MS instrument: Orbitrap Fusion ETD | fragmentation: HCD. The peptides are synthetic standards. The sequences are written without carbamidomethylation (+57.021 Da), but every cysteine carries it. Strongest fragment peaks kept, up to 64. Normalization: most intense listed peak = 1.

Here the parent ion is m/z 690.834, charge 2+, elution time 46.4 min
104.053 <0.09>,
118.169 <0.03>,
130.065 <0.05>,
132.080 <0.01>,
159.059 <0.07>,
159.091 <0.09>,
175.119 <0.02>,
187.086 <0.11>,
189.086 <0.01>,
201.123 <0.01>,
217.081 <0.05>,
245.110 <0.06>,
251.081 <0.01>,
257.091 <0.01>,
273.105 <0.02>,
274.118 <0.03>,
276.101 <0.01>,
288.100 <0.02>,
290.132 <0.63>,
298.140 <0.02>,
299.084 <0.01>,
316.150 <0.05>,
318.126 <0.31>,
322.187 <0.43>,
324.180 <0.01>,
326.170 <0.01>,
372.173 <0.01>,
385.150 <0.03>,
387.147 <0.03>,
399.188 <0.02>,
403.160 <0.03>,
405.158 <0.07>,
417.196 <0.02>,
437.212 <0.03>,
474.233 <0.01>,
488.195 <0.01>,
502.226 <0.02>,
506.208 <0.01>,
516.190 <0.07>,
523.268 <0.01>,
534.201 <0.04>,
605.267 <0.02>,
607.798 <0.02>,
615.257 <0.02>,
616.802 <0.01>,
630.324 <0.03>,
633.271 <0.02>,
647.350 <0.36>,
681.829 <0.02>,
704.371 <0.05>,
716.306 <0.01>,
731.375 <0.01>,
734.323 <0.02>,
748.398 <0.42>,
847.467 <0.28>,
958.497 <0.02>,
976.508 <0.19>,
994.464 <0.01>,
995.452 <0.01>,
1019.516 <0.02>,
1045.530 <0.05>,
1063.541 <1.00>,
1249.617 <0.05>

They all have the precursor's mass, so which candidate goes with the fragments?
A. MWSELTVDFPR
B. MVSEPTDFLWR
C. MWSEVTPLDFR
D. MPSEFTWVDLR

Answer: C
Tally of matched b and y ions: 8 for A, 3 for B, 15 for C and 2 for D.

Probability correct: 99%
Matched peaks:
175.119	y1
322.187	y2
437.212	y3
647.350	y5
324.180	y5++
748.398	y6
847.467	y7
976.508	y8
1063.541	y9
1249.617	y10
318.126	b2
405.158	b3
534.201	b4
633.271	b5
734.323	b6
630.324	y5-NH3
731.375	y6-NH3
958.497	y8-H2O
1045.530	y9-H2O
523.268	y9-H2O++
616.802	y10-NH3++
387.147	b3-H2O
516.190	b4-H2O
615.257	b5-H2O
716.306	b6-H2O
290.132	a2
506.208	a4
605.267	a5
681.829	prec-H2O++
189.086	internal SE-CO
201.123	internal VT
217.081	internal SE
274.118	internal WS
298.140	internal SEV-H2O
316.150	internal SEV
326.170	internal PLD
385.150	internal WSE-H2O
403.160	internal WSE
417.196	internal SEVT
502.226	internal WSEV
104.053	immonium M
159.091	immonium W